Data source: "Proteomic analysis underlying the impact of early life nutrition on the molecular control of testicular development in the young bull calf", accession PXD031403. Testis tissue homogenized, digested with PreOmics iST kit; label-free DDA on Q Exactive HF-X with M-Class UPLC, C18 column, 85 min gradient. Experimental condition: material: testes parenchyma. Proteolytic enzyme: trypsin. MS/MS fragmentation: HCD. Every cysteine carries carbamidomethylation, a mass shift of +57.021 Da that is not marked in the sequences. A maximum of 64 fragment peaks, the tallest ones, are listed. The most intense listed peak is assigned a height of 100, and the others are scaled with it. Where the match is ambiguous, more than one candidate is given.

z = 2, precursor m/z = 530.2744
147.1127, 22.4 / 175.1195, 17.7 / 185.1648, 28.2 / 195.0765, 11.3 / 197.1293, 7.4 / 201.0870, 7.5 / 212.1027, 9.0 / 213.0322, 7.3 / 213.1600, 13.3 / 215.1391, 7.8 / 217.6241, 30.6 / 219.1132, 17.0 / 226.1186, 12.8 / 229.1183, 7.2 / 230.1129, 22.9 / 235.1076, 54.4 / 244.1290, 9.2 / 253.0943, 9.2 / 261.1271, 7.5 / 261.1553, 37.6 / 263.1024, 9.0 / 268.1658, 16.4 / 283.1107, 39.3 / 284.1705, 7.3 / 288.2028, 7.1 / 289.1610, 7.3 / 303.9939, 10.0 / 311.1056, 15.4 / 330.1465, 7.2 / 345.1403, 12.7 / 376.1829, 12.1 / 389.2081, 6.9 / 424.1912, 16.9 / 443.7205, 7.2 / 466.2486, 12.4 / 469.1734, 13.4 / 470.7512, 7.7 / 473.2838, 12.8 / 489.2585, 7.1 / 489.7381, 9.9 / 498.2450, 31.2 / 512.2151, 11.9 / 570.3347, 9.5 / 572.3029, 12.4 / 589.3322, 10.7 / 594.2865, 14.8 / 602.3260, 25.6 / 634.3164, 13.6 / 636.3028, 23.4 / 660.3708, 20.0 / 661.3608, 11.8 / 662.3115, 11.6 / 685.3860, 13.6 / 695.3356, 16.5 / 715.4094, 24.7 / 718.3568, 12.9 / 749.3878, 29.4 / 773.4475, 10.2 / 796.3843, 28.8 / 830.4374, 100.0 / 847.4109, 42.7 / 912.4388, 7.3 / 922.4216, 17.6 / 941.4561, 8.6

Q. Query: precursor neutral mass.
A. It comes to 1058.534 Da, via (m/z − 1.00728) × 2.

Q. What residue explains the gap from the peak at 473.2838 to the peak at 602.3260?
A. The spacing comes out at 129.0422. That corresponds to glutamate (E), residue mass 129.0426.

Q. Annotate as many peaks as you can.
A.
y1 +R	175.1195
y2 +L	288.2028
y4 +NA	473.2838
y5 +E	602.3260
y6 +L	715.4094
y7 +D	830.4374
b2 +TQ	230.1129
b3 +D	345.1403
y8-H2O^2	470.7512
b2-H2O	212.1027

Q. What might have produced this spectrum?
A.
- TQDLENALR - very strong, 99%
Probable co-eluting peptide: M(ox)YLM(ox)LDNK [z=2] - y1 147.1127, y2 261.1553, b2 311.1056, y3 376.1829, b3 424.1912, y5 636.3028, y6 749.3878